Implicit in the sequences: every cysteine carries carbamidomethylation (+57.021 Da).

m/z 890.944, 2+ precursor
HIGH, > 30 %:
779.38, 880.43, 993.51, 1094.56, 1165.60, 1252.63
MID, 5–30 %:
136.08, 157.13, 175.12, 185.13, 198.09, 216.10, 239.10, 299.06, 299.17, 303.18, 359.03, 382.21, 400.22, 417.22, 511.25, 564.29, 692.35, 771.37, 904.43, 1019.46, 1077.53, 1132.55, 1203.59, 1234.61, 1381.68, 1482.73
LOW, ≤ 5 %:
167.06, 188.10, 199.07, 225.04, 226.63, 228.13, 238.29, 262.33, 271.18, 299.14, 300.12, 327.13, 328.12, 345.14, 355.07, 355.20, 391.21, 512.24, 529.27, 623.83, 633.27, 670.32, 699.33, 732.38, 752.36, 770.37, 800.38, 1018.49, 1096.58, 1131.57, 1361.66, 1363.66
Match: ALNTESATLTSQFNQR
Match confidence: high, 99%
Not ruled out: none
PTMs: none
Matched intensity: 80%
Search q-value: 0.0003
From protein: Dipeptidyl carboxypeptidase (dcp, A0A7H8UHB5)
Order taken from the database: A1-L2
What each peak is:
| m/z | ion |
|---|---|
| 157.13 | a2 |
| 175.12 | y1 |
| 185.13 | b2 |
| 188.10 | internal NT-28 |
| 198.09 | internal NT-18 |
| 216.10 | internal NT |
| 228.13 | internal LN |
| 271.18 | a3 |
| 299.17 | b3 |
| 303.18 | y2 |
| 327.13 | internal NTE-18 |
| 345.14 | internal NTE |
| 382.21 | b4-18 |
| 400.22 | b4 |
| 417.22 | y3 |
| 511.25 | b5-18 |
| 512.24 | b5-17 |
| 529.27 | b5 |
| 564.29 | y4 |
| 692.35 | y5 |
| 770.37 | b8-18 |
| 779.38 | y6 |
| 880.43 | y7 |
| 993.51 | y8 |
| 1077.53 | y9-17 |
| 1094.56 | y9 |
| 1165.60 | y10 |
| 1234.61 | y11-18 |
| 1252.63 | y11 |
| 1363.66 | y12-18 |
| 1381.68 | y12 |
| 1482.73 | y13 |

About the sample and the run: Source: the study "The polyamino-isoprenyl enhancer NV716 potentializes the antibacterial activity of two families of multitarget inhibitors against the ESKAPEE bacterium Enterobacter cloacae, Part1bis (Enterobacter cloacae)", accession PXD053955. Derived from Enterobacter cloacae. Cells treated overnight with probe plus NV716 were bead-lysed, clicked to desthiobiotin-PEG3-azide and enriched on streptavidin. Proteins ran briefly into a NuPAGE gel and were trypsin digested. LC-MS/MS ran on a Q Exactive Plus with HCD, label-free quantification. Sample conditions: strain: ATCC 23355; material: cell lysate; extract: streptavidin enrichment of click-labelled proteins. Protease used: trypsin. Acquisition instrument: Q Exactive Plus. Note that fragments of known charge are reported as if singly charged.